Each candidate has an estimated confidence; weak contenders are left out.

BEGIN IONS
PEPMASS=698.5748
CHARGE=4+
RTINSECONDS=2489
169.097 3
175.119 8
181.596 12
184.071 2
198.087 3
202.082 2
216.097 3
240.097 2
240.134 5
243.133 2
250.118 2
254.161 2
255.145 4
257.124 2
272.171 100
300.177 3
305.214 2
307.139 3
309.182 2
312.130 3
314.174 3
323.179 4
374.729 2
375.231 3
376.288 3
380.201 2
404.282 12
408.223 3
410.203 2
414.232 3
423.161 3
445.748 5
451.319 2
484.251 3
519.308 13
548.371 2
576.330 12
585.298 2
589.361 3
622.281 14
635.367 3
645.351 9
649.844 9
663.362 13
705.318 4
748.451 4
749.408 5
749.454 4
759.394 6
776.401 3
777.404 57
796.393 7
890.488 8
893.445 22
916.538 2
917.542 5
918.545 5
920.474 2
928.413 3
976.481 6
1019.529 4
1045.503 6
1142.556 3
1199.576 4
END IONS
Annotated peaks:
175.12	y1
184.07	internal SN-H2O
198.09	internal SQ-H2O
202.08	internal SN
216.10	internal SQ
243.13	internal LE
254.16	y2-H2O
255.15	y2-NH3
257.12	internal QQ
272.17	y2
305.21	tag ion
376.29	a1
404.28	b1
410.20	internal PPNT
484.25	y4
519.31	b2
576.33	b3
585.30	y5
622.28	internal PPNTPD
635.37	a4
645.35	b4-H2O
663.36	b4
749.41	a5
759.39	b5-H2O
777.40	b5
796.39	y7
890.49	b6
893.45	y8
976.48	y9-H3PO4
1019.53	b7
Peptide matches:
1. [+304.2071]-VDGSNLEGGSQQGPST[+79.9663]PPNTPDPR	90%
2. [+304.2071]-VDGSNLEGGSQQGPS[+79.9663]TPPNTPDPR	5%
Elemental formula: C106[13C]7H181N32[15N]2O46P
Cleavages seen: 13 of 23
Source protein: Myozenin-2 (Myoz2, Q9JJW5)
Measured neutral mass: 2790.270 Da

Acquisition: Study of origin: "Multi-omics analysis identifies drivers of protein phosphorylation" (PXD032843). Sample: Mus musculus. Urea lysis, reduction/alkylation, Lys-C/trypsin digestion, TMT16plex (heart, kidney) or TMT11plex (liver) labelling with pooled reference channel, Fe-NTA phosphopeptide enrichment; nanoLC on Orbitrap Eclipse/Lumos, SPS-MS3, FAIMS. The peptides result from digestion with trypsin. Note that fragmentation was by HCD.